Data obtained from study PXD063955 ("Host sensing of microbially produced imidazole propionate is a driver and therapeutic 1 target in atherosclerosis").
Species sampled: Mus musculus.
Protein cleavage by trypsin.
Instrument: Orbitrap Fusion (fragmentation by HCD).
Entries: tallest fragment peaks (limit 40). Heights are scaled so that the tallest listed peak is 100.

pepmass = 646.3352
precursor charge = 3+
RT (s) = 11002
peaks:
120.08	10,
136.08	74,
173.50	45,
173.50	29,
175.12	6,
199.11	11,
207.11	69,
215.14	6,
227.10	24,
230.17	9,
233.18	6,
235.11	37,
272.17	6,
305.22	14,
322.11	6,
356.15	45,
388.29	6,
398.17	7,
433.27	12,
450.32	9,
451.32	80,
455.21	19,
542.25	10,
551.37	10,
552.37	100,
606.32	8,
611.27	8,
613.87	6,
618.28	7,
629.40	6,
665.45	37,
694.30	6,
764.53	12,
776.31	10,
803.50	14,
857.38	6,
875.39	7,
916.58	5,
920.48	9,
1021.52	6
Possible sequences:
* SFYPEEVSSM[Oxidation]VLTK[TMTpro] (80%)
* SFYP[Oxidation]EEVSSMVLTK[TMTpro] (5%)
Same sequence; the site is what is uncertain.
Fragment assignments under the best match: 120.08 F immonium, 136.08 Y immonium, 199.11 int PE-CO, 207.11 a2, 215.14 int LT, 227.10 int PE, 235.11 b2, 305.22 intact tag, 322.11 int SSM[Oxidation], 356.15 int PEE, 398.17 b3, 451.32 y1, 455.21 int PEEV, 542.25 int PEEVS, 552.37 y2, 665.45 y3, 764.53 y4